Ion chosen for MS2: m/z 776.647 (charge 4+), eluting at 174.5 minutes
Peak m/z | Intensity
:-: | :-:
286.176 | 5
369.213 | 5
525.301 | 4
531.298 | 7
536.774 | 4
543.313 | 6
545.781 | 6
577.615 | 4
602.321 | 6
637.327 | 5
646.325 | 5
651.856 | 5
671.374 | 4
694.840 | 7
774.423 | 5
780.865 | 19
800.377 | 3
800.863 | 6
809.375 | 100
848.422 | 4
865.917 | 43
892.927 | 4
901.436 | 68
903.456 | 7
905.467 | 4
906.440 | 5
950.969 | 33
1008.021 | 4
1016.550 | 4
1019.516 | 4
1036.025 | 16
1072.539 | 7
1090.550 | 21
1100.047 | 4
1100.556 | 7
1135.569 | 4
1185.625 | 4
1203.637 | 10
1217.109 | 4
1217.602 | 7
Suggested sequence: ALTTGVQYAQGLVALGGDDEQLEKDNNKR (99%)
Modifications: none
Monoisotopic mass: 3102.5582 Da
Matched intensity: 92%
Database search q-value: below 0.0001
Measured neutral mass: 3102.559 Da
Residues the ladder does not order: A1-T3, T4-V6, G17-D18, E20-Q21, N26-R29
Assignments: 531.30 = y4 | 646.33 = y5 | 774.42 = y6 | 903.46 = y7 | 1016.55 = y8 | 637.33 = y10^2 | 694.84 = y11^2 | 780.87 = y13^2 | 809.38 = y14^2 | 865.92 = y15^2 | 577.62 = y15^3 | 901.44 = y16^2 | 950.97 = y17^2 | 1036.03 = y19^2 | 1100.05 = y20^2 | 1135.57 = y21^2 | 1217.11 = y22^2 | 286.18 = b3 | 543.31 = b6 | 671.37 = b7 | 905.47 = b9 | 1090.55 = b11 | 1203.64 = b12 | 800.38 = y14-H2O^2 | 800.86 = y14-NH3^2 | 892.93 = y16-NH3^2 | 369.21 = b4-H2O | 525.30 = b6-H2O | 1072.54 = b11-H2O | 1185.63 = b12-H2O | 1100.56 = y20^2 M+1 | 1217.60 = y22^2 M+1

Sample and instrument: The sample: organism: Synechococcus; treatment: uninfected. The protein sample was treated with trypsin for digestion. For these measurements the instrument was Q Exactive and fragmentation was done by HCD.